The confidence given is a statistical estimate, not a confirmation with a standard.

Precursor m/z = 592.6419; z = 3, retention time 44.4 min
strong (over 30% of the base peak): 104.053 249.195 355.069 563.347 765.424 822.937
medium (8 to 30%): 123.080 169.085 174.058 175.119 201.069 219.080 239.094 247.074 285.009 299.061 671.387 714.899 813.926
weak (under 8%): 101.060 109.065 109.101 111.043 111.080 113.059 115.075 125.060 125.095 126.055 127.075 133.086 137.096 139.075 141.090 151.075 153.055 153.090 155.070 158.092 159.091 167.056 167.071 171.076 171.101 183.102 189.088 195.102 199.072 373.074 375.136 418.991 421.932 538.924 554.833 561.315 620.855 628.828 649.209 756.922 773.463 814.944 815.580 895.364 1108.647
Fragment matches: 104.053: imm M | 158.092: y1-NH3 | 159.091: imm W | 171.076: int. TS-H2O | 175.119: y1 | 189.088: int. TS | 219.080: a2 | 247.074: b2 | 554.833: y9-NH3²⁺ | 561.315: y4 | 563.347: y9²⁺ | 620.855: y10²⁺ | 671.387: y11²⁺ | 714.899: y12²⁺ | 765.424: y13²⁺ | 773.463: y6 | 813.926: y14-H2O²⁺ | 822.937: y14²⁺ | 1108.647: y9-NH3
Call: MDTSTDPVRVLSWLR [secure]
Modified residues: none
Formula: C77H126N22O24S
Calculated monoisotopic mass: 1774.9036 Da
Share of listed intensity explained: 56%
Bonds covered: 9 of 14
Protein match: A-kinase anchor protein 3 (AKAP3, O75969)
Protein's organism: Homo sapiens
Order not fixed by the main ion series: P7-R9, V10-L11, S12-L14

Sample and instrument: The sample analysed here came from Homo sapiens. Protease used: trypsin. Fragmentation was carried out by HCD.